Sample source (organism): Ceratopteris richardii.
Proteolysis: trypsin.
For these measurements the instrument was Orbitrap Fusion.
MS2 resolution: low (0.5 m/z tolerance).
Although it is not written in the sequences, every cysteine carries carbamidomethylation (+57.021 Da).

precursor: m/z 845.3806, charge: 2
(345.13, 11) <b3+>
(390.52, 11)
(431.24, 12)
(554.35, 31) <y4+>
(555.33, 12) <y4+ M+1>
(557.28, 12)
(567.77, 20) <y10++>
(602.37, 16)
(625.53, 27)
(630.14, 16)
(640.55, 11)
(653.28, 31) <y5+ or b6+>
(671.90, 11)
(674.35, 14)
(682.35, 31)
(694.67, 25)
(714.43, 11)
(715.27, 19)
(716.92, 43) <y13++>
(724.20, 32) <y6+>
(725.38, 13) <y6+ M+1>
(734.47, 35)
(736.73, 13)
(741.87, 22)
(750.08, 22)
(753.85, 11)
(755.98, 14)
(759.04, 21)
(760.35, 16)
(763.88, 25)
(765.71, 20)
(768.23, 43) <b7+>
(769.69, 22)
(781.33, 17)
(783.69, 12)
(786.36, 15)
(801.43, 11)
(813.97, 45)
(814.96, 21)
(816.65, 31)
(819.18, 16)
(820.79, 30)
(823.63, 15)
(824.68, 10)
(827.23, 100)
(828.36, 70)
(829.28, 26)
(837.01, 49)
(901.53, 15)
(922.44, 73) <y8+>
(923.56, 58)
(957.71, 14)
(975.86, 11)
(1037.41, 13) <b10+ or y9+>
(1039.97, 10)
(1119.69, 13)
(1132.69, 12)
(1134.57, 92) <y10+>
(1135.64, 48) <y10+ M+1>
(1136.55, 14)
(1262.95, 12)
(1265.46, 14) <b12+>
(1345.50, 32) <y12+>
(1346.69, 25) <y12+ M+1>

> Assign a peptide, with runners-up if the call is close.
* CPSPNPDPTAVEYSR (prob. 99%)

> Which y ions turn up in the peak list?
y4, y6, y8, y10, y12 and y13.

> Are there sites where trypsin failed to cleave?
No missed sites.

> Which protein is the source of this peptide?
Peroxidase (KP509_15G021200, A0A8T2T7L1), residues 254 to 268 (other genes whose proteins hold it: 1).